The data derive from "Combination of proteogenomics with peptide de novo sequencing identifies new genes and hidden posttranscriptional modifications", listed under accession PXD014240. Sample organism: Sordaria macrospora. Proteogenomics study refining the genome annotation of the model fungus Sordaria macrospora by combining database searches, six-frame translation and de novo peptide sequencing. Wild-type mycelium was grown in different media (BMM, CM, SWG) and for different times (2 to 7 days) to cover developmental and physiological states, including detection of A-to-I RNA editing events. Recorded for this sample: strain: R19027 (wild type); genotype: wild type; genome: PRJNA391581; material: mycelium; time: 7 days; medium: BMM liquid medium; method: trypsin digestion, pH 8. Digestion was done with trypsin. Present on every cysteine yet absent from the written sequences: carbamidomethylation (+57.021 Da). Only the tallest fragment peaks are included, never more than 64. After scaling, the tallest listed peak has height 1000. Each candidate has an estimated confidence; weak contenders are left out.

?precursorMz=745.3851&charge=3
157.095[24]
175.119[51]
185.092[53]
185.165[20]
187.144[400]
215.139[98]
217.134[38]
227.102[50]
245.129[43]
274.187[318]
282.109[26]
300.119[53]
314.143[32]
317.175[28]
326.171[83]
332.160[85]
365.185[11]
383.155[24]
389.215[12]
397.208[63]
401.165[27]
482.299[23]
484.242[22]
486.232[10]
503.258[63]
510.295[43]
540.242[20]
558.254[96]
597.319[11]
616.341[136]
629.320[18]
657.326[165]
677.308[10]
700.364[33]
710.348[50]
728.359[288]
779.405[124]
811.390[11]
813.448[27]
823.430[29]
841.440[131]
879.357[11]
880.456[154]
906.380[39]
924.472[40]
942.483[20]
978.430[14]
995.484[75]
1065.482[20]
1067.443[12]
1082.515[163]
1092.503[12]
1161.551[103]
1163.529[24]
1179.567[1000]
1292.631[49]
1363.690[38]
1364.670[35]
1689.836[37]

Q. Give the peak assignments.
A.
175.119 y1 +R
274.187 y2 +V
389.215 y3 +D
503.258 y4 +N
616.341 y5 +L
779.405 y6 +Y
880.456 y7 +T
995.484 y8 +D
1082.515 y9 +S
1179.567 y10 +P
1292.631 y11 +L
1363.690 y12 +A
215.139 b2 +TI
942.483 b9
486.232 y4-NH3
1065.482 y9-NH3
1161.551 y10-H2O
924.472 b9-H2O
187.144 a2
185.092 SP internal
217.134 PF-CO internal
227.102 PE internal
245.129 PF internal
282.109 PSD-H2O internal
300.119 PSD internal
326.171 PEV internal
332.160 PFS internal
397.208 PEVA internal
401.165 PSDT internal
510.295 PEVAL internal
558.254 PFSPE internal
657.326 PFSPEV internal

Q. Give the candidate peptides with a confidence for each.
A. TIPFSPEVALPSDTYLNDVR
Confidence in the match: 98%
Alternatives: -